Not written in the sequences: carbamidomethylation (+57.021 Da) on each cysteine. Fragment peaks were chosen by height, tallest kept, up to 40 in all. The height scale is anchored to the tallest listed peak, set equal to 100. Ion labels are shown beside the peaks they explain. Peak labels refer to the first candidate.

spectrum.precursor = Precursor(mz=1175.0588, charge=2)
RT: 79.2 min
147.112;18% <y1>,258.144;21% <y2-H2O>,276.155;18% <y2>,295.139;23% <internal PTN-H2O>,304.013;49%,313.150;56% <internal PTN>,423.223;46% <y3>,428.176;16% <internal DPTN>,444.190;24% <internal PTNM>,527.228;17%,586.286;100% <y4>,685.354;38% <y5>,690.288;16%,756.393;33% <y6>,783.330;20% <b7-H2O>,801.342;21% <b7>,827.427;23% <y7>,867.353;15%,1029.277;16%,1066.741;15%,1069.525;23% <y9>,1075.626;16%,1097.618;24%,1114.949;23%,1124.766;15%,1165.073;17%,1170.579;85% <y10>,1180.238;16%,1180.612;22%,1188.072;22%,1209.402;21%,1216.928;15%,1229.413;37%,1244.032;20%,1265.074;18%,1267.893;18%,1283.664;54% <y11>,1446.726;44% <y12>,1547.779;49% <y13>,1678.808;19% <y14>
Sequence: ELDPTNMTYITNQAAVYFEK with an M+1 precursor
Confidence: 0.90
Not ruled out: none
Modified residues: none
Elemental formula: C105H158N24O35S
Intensity explained: 64%
Bonds covered: 13 of 19
From protein: Stress-induced-phosphoprotein 1 (STIP1, P31948)
Measured neutral mass: 2348.103 Da (M+1 peak)
Order not fixed by the main ion series: E1-N6, N12-Q13

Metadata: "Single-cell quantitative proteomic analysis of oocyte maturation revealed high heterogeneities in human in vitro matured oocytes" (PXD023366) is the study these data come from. Origin (species): Homo sapiens. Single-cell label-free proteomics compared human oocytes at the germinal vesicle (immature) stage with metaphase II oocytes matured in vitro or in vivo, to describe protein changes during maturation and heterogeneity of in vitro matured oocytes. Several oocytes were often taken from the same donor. Conditions of this sample: material: oocyte (single cell); time: metaphase II; treatment: in vivo maturation. Protease: trypsin. The mass spectrometer used was Q Exactive HF, with HCD as the fragmentation method.